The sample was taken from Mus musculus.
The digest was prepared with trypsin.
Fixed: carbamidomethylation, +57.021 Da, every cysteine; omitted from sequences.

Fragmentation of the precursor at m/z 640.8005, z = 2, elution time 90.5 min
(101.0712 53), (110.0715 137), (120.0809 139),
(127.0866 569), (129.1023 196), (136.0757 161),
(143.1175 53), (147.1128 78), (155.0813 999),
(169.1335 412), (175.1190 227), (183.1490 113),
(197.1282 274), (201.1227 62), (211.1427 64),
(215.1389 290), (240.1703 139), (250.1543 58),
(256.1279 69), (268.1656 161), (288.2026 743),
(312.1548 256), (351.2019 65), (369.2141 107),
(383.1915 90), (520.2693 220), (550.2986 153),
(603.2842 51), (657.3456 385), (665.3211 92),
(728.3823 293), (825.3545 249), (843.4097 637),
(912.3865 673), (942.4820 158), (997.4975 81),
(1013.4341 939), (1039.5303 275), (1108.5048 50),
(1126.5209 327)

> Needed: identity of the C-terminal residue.
R = arginine.

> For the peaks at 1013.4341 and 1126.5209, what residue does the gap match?
For a gap of 113.0868, the match is leucine or isoleucine (L/I), with residue mass 113.0841.

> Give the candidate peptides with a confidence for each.
  GPLTSCDFDLR	high, 99%

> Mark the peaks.
y1 = 175.1190, y2 = 288.2026, y4 = 550.2986, y5 = 665.3211, y6 = 825.3545, y7 = 912.3865, y8 = 1013.4341, y9 = 1126.5209, b2 = 155.0813, b3 = 268.1656, b4 = 369.2141, y9-H2O = 1108.5048, y10-H2O^2 = 603.2842, b3-H2O = 250.1543, b4-H2O = 351.2019, a2 = 127.0866, a3 = 240.1703, int. PL-CO = 183.1490, int. LT-H2O = 197.1282, int. PL = 211.1427, int. LT = 215.1389, imm. F = 120.0809
Another precursor seems to contribute: EIPVDAPWQAR/2 at m/z 641.33, with y5 = 657.3456, y6 = 728.3823, y7 = 843.4097, y8 = 942.4820, y9 = 1039.5303